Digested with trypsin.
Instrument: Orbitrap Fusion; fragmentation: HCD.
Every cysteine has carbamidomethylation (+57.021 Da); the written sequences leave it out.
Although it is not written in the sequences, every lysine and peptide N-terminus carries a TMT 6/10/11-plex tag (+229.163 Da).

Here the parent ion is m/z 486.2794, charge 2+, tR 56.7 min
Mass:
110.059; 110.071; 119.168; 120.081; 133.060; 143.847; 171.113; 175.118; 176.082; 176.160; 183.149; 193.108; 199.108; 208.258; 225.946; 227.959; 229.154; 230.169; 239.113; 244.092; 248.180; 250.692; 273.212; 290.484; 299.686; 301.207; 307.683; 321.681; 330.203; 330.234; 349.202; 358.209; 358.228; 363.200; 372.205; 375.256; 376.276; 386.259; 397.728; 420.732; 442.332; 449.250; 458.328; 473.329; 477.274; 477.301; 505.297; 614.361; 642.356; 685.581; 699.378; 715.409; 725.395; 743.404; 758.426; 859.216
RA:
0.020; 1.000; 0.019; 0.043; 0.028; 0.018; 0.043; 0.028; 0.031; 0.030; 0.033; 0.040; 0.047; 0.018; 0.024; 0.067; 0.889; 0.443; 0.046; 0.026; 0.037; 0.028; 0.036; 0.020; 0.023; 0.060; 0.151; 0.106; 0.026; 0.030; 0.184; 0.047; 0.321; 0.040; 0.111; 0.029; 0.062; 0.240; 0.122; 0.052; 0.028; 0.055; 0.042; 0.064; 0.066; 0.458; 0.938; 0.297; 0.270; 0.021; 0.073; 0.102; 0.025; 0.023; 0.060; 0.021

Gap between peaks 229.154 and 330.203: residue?
The separation is 101.049, consistent with threonine (T) at residue mass 101.048.

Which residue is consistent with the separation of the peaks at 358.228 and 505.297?
Spacing 147.069 -> phenylalanine (F), residue mass 147.068.

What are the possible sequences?
AGFHTPL
Conf.: strong
Could also be: none

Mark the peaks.
mz,ion
110.071,imm. H
505.297,b3
229.154,y2
477.301,a3
230.169,cleaved tag
358.228,b2
614.361,a4
642.356,b4
372.205,b5++
321.681,b4++
715.409,a5
477.274,prec-H2O++
301.207,b1
449.250,y4-H2O
420.732,b6++
199.108,internal-TP
239.113,internal-HT
120.081,imm. F
171.113,internal-TP-CO
363.200,b5-H2O++
273.212,a1
330.234,a2
330.203,y3
725.395,b5-H2O
743.404,b5